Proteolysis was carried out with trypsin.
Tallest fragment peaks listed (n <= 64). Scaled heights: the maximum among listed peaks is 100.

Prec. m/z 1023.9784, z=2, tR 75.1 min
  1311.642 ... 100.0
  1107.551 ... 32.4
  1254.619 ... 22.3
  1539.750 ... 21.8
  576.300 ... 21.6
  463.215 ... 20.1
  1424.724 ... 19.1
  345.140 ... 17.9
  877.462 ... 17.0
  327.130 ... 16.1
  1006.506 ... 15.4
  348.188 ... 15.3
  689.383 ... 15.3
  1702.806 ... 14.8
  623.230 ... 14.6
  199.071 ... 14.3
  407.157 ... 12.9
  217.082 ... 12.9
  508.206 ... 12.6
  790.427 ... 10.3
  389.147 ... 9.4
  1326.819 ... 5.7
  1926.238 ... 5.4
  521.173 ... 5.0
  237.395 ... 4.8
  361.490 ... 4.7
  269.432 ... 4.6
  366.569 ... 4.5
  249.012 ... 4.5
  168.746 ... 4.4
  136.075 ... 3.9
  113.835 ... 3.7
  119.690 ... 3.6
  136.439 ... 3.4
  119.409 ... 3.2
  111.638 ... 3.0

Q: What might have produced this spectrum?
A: DTQYDIGFTESTLLDGSGK (confidence 0.99)

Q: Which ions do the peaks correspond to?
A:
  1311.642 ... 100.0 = y13
  1107.551 ... 32.4 = y11
  1254.619 ... 22.3 = y12
  1539.750 ... 21.8 = y15
  576.300 ... 21.6 = y6
  463.215 ... 20.1 = y5
  1424.724 ... 19.1 = y14
  345.140 ... 17.9 = b3
  877.462 ... 17.0 = y9
  327.130 ... 16.1 = b3-H2O
  1006.506 ... 15.4 = y10
  348.188 ... 15.3 = y4
  689.383 ... 15.3 = y7
  1702.806 ... 14.8 = y16
  623.230 ... 14.6 = b5
  199.071 ... 14.3 = b2-H2O
  407.157 ... 12.9 = QYD internal
  217.082 ... 12.9 = b2
  508.206 ... 12.6 = b4
  790.427 ... 10.3 = y8
  389.147 ... 9.4 = ?
  1326.819 ... 5.7 = ?
  1926.238 ... 5.4 = ?
  521.173 ... 5.0 = ?
  237.395 ... 4.8 = ?
  361.490 ... 4.7 = ?
  269.432 ... 4.6 = ?
  366.569 ... 4.5 = ?
  249.012 ... 4.5 = ?
  168.746 ... 4.4 = ?
  136.075 ... 3.9 = imm Y
  113.835 ... 3.7 = ?
  119.690 ... 3.6 = ?
  136.439 ... 3.4 = ?
  119.409 ... 3.2 = ?
  111.638 ... 3.0 = ?